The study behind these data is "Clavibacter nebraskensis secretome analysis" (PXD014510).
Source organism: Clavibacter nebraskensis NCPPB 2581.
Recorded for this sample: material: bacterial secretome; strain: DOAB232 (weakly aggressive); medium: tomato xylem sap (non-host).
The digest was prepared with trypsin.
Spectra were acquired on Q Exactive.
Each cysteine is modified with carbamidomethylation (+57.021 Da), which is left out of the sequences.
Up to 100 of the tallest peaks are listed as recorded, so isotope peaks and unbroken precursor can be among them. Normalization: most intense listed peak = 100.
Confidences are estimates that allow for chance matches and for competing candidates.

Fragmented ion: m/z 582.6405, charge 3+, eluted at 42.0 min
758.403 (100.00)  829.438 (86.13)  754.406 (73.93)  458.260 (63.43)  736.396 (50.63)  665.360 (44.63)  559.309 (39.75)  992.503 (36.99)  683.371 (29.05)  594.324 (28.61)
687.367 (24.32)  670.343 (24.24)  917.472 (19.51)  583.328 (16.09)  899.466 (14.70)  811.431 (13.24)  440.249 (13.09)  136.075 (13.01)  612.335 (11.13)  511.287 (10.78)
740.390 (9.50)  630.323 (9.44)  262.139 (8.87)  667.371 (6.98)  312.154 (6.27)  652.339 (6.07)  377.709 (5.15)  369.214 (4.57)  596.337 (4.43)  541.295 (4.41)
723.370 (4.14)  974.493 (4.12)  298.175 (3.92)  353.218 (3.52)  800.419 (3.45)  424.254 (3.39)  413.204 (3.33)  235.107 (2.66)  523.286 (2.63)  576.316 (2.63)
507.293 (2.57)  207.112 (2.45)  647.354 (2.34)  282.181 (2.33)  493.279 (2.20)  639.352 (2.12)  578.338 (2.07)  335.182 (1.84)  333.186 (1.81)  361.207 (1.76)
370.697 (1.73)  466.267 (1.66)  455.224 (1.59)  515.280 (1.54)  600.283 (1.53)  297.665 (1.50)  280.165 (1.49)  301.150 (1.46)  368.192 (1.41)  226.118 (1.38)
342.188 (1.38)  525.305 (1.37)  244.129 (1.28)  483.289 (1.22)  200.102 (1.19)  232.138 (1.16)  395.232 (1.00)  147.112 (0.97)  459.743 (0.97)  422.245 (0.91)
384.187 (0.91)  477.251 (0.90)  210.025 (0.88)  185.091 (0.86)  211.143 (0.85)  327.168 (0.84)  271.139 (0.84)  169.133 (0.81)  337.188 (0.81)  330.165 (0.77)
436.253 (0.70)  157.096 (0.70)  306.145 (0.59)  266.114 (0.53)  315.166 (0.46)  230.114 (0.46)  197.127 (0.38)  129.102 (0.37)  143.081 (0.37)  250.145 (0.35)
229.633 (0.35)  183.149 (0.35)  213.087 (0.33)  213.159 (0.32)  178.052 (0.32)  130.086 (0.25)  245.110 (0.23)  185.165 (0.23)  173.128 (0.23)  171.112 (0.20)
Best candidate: SPLAAATAAYAAQTPVDK, confident
PTMs: none | Chemical formula: C77H124N20O26 | Mass error: +0.1 ppm | Backbone bonds with an ion: 16 of 17 | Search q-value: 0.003
Peaks accounted for: y1-H2O 129.102 | y1-NH3 130.086 | imm(Y) 136.075 | AA internal 143.081 | y1 147.112 | a2 157.096 | PV-CO internal 169.133 | PL-CO internal 183.149 | b2 185.091 | PV internal 197.127 | AQ internal 200.102 | AY-CO internal 207.112 | PL internal 211.143 | y4 2+ 229.633 | QT internal 230.114 | AY internal 235.107 | y2-H2O 244.129 | y2-NH3 245.110 | y2 262.139 | AAQ internal 271.139 | b3-H2O 280.165 | PLA internal 282.181 | b3 298.175 | AQT internal 301.150 | AAY internal 306.145 | PVD internal 312.154 | AAAT internal 315.166 | QTP internal 327.168 | y6-H2O 2+ 335.182 | PLAA internal 353.218 | y3 361.207 | b4 369.214 | y7-H2O 2+ 370.697 | TPVD internal 413.204 | b5-H2O 422.245 | PLAAA internal 424.254 | b5 440.249 | y4 458.260 | a6 483.289 | b6-H2O 493.279 | b6 511.287 | PLAAAT internal 525.305 | y5-H2O 541.295 | y5 559.309 | b7-H2O 594.324 | b7 612.335 | b8-H2O 665.360 | y6-NH3 670.343 | b8 683.371 | y6 687.367 | b9-H2O 736.396 | y7-H2O 740.390 | b9 754.406 | y7 758.403 | y8-H2O 811.431 | y8 829.438 | b10-H2O 899.466 | b10 917.472 | y9-H2O 974.493 | y9 992.503